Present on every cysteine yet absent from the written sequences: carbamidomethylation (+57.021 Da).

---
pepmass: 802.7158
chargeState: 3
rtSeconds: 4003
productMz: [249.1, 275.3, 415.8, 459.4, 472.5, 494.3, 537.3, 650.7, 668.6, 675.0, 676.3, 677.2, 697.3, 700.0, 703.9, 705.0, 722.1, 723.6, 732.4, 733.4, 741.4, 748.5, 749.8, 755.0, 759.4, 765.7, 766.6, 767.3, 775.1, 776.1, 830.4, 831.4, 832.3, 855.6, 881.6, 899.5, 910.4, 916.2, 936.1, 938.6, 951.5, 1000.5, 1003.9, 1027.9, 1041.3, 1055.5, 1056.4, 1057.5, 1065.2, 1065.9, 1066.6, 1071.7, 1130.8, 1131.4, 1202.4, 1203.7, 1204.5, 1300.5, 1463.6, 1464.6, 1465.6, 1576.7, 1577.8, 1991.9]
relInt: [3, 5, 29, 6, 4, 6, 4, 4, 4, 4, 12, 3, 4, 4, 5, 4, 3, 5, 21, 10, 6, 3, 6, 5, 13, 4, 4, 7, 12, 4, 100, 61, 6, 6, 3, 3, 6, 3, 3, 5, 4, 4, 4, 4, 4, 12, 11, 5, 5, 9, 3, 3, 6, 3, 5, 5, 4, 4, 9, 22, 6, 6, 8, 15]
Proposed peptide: YLPYCTTGVFFGGIPEDENVK [very high, 99%]
Mass error: +0.3 ppm | Share of listed intensity explained: 52% | Cleavages seen: 9 of 20 | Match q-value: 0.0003 | Measured neutral mass: 2405.126 Da | Order not fixed by the main ion series: Y1-L2, P3-Y4, G8-V9, F11-G12, P15-K21
Marked peaks:
249.1 → a2
415.8 → y7++
537.3 → b4
676.3 → y12++
697.3 → b5
703.9 → b12++
732.4 → b13++
830.4 → y7
831.4 → y7 isotope
855.6 → y16++
899.5 → b7
1000.5 → y9
1055.5 → b9
1065.9 → y19++
1202.4 → b10
1463.6 → b13
1576.7 → b14

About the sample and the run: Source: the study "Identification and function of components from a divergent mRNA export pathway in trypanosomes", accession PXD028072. The sample was taken from Trypanosoma cruzi Dm28c. Affinity-purified proteins were run into 4–12% NuPAGE gel, silver-stained, excised and digested in-gel with trypsin; peptides were analysed by nano LC-MS/MS on C18 with an Orbitrap (data-dependent CID). Proteolysis was carried out with trypsin. Data were collected on LTQ Orbitrap XL ETD. Fragment m/z values are accurate only to about 0.5.